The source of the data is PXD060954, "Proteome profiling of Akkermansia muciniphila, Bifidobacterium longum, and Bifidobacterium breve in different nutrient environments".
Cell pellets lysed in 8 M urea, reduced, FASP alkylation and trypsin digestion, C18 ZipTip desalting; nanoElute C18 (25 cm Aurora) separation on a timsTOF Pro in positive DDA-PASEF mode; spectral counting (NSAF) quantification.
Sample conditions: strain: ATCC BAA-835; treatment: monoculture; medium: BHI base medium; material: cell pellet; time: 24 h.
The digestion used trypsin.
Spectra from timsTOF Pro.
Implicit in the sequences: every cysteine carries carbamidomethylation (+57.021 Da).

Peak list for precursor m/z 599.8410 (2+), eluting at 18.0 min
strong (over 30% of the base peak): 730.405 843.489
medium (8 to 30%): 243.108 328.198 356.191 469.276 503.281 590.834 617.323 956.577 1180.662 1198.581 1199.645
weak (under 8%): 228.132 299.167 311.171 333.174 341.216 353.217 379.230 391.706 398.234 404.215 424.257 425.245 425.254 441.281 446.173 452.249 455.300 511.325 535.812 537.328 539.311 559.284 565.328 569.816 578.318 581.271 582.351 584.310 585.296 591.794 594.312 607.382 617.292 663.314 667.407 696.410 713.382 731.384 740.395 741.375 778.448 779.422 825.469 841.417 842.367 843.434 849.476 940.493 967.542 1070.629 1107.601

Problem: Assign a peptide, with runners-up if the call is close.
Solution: {"GANLILNVAADK": 0.99}

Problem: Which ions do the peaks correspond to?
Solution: 228.132 (int(NL)) | 243.108 (b3) | 328.198 (a4) | 333.174 (y3) | 341.216 (int(NLI)) | 356.191 (b4) | 404.215 (y4) | 441.281 (a5) | 452.249 (b5-17) | 469.276 (b5) | 503.281 (y5) | 535.812 (y10(2+)) | 565.328 (b6-17) | 582.351 (b6) | 590.834 (parent-18(2+)) | 617.323 (y6) | 696.410 (b7) | 713.382 (y7-17) | 730.405 (y7) | 778.448 (b8-17) | 825.469 (y8-18) | 843.489 (y8) | 849.476 (b9-17) | 956.577 (y9) | 1070.629 (y10)

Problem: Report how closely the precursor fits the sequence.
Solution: m/z calculated: 599.8431. Resulting error: -3.6 ppm.

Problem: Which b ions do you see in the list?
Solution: b3, b4, b5, b6 and b7.

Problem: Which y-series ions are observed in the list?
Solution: y3, y4, y5, y6, y7, y8, y9 and y10.